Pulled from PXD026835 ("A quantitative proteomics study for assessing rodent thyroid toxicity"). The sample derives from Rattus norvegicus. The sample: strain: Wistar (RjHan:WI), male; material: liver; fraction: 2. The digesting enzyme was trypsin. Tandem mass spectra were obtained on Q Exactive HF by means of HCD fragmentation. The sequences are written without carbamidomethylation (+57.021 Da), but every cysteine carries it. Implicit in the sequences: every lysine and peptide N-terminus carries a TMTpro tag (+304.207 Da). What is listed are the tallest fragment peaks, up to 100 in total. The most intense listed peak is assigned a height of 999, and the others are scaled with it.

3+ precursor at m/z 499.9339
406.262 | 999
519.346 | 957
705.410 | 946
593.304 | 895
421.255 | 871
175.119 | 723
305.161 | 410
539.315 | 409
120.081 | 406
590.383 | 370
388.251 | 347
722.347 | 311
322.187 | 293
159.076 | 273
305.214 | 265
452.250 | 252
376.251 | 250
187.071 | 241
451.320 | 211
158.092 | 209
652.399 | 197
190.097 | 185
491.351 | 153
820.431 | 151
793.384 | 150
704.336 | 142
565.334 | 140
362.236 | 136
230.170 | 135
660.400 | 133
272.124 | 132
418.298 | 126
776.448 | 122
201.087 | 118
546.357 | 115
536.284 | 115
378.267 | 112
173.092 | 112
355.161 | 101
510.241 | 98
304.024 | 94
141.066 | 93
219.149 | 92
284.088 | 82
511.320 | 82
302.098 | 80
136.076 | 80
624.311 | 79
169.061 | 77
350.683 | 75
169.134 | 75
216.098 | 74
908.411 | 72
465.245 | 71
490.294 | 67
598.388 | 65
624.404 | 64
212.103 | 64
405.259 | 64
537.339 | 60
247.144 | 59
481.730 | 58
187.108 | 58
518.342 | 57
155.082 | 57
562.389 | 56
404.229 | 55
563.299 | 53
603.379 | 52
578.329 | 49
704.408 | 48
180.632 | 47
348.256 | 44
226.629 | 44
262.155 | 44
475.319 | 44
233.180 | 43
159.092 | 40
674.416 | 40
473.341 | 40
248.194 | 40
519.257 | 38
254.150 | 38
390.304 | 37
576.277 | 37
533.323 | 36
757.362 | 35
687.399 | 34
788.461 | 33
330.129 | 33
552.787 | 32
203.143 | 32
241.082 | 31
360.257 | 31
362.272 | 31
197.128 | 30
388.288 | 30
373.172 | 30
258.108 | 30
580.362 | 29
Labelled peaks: 120.08 Imm-F; 158.09 y1-NH3; 159.08 internal AD-CO; 173.09 internal AE-CO; 175.12 y1; 187.07 internal AD; 201.09 internal AE; 219.15 internal VF-CO; 247.14 internal VF; 258.11 internal ADA; 272.12 internal GDV; 284.09 internal EGD-H2O; 302.10 internal EGD; 305.16 y2-NH3; 305.21 intact tag; 322.19 y2; 378.27 a1; 404.23 y3-NH3; 406.26 b1; 421.26 y3; 491.35 a2; 519.26 y4-NH3; 519.35 b2; 536.28 y4; 562.39 a3; 576.28 y5-NH3; 590.38 b3; 593.30 y5; 687.40 b4-H2O; 704.34 y6-H2O; 705.41 b4; 722.35 y6; 776.45 b5; 793.38 y7; 908.41 y8
Match: TLADAEGDVFR (near certain)
Modifications: only the fixed ones
Molecular formula: C59[13C]7H105N15[15N]2O22
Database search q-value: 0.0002
Protein: Methylmalonate-semialdehyde/malonate-semialdehyde dehydrogenase [acylating], mitochondrial (Aldh6a1, Q02253)
Residues: 130-140
Taxon: Rattus norvegicus
Observed mass: 1496.780 Da
Stretches of unproven order: none